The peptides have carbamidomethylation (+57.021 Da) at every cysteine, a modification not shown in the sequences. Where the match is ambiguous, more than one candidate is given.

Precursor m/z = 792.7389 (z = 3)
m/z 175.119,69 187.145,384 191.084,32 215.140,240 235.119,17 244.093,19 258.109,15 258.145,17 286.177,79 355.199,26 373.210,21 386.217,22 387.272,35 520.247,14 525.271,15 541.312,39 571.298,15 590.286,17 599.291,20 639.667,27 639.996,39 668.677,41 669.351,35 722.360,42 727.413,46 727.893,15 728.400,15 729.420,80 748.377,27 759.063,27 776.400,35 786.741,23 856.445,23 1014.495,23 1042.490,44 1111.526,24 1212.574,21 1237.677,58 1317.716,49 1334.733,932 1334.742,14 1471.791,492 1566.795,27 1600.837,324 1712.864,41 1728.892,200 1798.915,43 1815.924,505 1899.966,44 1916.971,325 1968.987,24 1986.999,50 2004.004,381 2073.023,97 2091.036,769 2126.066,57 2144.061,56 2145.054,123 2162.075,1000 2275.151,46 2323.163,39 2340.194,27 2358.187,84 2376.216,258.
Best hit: TLASSTSQEHPGAAAAAQRPTAPR, 0.99
Modifications: none; Molecular formula: C98H162N34O35; Precursor mass error: +0.3 ppm; Cleavages seen: 13 of 23; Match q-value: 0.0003; Species: Streptomyces rimosus; Order not shown by the fragments: G12-R19, P20-P23
Fragment matches:
- 175.119: y(1)
- 187.145: a(2)
- 215.140: b(2)
- 235.119: internal HP
- 258.109: internal QE
- 286.177: b(3)
- 355.199: b(4)-H2O
- 373.210: b(4)
- 541.312: y(5)
- 727.893: y(15)-NH3(2+)
- 728.400: y(15)-NH3(2+) isotope
- 759.063: y(23)(3+)
- 786.741: p-H2O(3+)
- 1042.490: b(10)
- 1237.677: y(13)
- 1317.716: y(14)-NH3
- 1334.733: y(14)
- 1471.791: y(15)
- 1600.837: y(16)
- 1728.892: y(17)
- 1815.924: y(18)
- 1916.971: y(19)
- 2004.004: y(20)
- 2073.023: y(21)-H2O
- 2091.036: y(21)
- 2144.061: y(22)-H2O
- 2145.054: y(22)-NH3
- 2162.075: y(22)
- 2275.151: y(23)
- 2376.216: p

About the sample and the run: Sampled organism(s): Streptomyces rimosus subsp. rimosus. Sample conditions: material: cells. The peptides result from digestion with trypsin. Source instrument: Q Exactive HF. Note that fragments of known charge are reported as if singly charged.